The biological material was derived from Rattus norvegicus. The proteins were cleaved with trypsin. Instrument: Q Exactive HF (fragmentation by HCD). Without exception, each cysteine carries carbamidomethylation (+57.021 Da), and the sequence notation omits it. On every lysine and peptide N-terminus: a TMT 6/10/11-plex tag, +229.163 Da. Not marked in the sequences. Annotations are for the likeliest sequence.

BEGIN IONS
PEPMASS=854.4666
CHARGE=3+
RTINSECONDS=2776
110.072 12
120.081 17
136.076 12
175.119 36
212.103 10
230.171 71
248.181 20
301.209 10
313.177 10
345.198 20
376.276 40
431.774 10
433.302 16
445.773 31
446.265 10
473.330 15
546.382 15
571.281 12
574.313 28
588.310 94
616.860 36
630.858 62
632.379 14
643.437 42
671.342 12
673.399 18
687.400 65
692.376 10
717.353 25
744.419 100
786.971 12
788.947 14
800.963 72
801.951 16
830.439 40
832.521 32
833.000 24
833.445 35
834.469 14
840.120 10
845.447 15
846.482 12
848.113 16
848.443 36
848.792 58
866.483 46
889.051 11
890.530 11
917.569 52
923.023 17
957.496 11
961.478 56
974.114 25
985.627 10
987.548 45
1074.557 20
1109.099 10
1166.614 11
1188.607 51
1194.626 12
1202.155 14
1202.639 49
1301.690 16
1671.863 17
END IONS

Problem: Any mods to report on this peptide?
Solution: None to report.

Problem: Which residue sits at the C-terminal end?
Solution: R, that is, arginine.

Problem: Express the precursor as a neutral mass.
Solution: A neutral mass of 2560.378 Da follows from (m/z − 1.00728) × 3.

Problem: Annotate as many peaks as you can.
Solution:
| m/z | ion |
|---|---|
| 175.119 | y1+ +R |
| 588.310 | y5+ |
| 717.353 | y6+ +E |
| 830.439 | y7+ +I |
| 961.478 | y8+ +M |
| 1074.557 | y9+ +I |
| 1188.607 | y10+ +N |
| 1301.690 | y11+ +I |
| 1671.863 | y14+ +PCL |
| 1109.099 | y17++ +TSK |
| 345.198 | b1+ +D |
| 890.530 | b4+ +TSK |
| 445.773 | b4++ |
| 574.313 | b6++ +PC |
| 630.858 | b7++ +L |
| 687.400 | b8++ +I |
| 744.419 | b9++ +N |
| 800.963 | b10++ +I |
| 866.483 | b11++ +M |
| 923.023 | b12++ +I |
| 987.548 | b13++ +E |
| 571.281 | y5-NH3+ |
| 848.792 | precursor-NH3+++ |
| 230.171 | cleaved tag |

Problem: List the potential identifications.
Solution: DTSKPCLINIMIEPQSTR
Confidence in the match: very strong, 99%
Alternative assignments: none close

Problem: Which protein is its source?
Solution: 2-hydroxyacyl-CoA lyase 1 (Hacl1, Q8CHM7), residues 551 to 568.

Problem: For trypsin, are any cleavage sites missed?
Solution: No.

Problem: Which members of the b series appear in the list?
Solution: b1, b4, b6, b7, b8, b9, b10, b11, b12 and b13.

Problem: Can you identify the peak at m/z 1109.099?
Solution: m/z 1109.099 is due to y17++, that is, the last 17 residues (TSKPCLINIMIEPQSTR), charge 2+.